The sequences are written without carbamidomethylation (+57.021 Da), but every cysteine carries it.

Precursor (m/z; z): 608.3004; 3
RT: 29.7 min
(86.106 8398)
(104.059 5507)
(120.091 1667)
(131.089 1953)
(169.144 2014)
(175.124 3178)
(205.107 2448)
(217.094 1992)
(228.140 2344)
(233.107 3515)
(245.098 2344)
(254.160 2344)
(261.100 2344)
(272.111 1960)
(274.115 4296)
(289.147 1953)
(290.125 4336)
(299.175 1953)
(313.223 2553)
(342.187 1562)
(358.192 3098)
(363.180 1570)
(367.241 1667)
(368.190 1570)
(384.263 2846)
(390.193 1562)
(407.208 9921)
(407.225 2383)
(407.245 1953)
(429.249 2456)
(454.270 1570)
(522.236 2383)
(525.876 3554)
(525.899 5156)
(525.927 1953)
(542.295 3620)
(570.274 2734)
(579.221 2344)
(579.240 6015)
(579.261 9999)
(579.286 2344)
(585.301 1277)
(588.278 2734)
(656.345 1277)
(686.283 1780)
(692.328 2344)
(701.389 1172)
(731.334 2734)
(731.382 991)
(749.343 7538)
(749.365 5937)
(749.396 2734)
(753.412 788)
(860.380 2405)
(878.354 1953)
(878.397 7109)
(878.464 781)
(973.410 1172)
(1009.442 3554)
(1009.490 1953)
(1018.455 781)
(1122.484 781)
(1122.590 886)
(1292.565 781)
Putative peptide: SAMALGGLLMEGIGDTMR (0.99)
Chemical formula: C75H131N21O25S3 | Matched intensity: 39% | Cleavages seen: 12 of 17 | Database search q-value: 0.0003 | Measured neutral mass: 1821.879 Da | Order taken from the database: A2-M3, A4-G7, T16-M17
Identified fragments: 175.124 -> y1; 228.140 -> internal LGG; 272.111 -> b3-H2O; 290.125 -> b3; 299.175 -> internal ALGG; 390.193 -> y3-NH3; 407.208 -> y3; 522.236 -> y4; 570.274 -> b7-H2O; 579.261 -> y5; 579.286 -> y17+++; 588.278 -> b7; 692.328 -> y6; 701.389 -> b8; 731.334 -> y7-H2O; 749.365 -> y7; 860.380 -> y8-H2O; 878.397 -> y8; 1009.442 -> y9; 1122.484 -> y10

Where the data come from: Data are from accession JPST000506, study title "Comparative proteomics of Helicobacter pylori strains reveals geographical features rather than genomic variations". The sample: organism: Helicobacter pylori. Proteins were cut into peptides with trypsin.